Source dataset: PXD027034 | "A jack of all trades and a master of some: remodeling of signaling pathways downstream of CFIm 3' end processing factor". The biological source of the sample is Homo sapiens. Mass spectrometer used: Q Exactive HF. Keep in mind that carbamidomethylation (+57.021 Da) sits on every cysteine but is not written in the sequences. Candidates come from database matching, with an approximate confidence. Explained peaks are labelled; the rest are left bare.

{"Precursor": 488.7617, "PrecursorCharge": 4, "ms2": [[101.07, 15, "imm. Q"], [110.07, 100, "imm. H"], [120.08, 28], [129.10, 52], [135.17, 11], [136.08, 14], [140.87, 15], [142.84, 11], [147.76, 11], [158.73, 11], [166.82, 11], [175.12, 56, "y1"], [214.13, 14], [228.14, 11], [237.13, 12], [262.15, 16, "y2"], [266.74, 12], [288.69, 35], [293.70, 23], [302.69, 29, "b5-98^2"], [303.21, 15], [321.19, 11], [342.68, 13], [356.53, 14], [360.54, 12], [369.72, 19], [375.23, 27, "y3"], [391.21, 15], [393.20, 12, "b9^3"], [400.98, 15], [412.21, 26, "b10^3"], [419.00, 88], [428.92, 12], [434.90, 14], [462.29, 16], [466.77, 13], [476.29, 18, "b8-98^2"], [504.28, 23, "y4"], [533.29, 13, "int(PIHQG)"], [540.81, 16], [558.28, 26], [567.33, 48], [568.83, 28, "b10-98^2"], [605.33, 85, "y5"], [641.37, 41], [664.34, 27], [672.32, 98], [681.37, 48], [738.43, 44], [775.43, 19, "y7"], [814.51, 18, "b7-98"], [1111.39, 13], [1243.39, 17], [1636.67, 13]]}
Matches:
1. RKS[Phospho]LHPIHQGITELSR | 99%
Elemental formula: C81H139N28O26P
Calculated monoisotopic mass: 1951.0153 Da
Error: +1.2 ppm
Share of listed intensity explained: 35%
Bonds covered: 7 of 15
Species: Homo sapiens
Observed mass: 1951.018 Da